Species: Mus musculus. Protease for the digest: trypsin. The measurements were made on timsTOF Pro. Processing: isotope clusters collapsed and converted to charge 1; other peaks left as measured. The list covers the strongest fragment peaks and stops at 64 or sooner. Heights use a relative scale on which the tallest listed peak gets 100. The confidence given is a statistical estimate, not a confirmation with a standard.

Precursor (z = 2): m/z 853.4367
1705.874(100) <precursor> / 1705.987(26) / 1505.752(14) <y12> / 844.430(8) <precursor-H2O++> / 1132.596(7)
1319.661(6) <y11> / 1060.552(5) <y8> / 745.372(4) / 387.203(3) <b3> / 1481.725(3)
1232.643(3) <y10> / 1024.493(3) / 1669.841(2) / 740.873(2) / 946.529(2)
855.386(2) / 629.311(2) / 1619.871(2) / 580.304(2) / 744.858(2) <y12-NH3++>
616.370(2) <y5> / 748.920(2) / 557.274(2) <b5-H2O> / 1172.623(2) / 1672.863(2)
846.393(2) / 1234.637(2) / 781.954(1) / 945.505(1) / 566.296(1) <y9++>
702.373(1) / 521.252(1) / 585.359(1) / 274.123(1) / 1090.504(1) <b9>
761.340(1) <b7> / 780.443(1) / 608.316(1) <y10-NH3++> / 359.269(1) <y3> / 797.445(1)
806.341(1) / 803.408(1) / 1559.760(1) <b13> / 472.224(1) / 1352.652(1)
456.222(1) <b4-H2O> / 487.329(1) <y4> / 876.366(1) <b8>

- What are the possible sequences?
  1. TVWSTADDK(hib)EQLVK (confidence 90%)

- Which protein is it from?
  Kunitz-type protease inhibitor 2 (Spint2, Q9WU03), residues 234 to 247.

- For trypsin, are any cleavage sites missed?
  None.

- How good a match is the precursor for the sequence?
  Theoretical m/z = 853.4358, thus error = +1.1 ppm.

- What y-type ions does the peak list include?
  y3, y4, y5, y8, y9, y10, y11 and y12.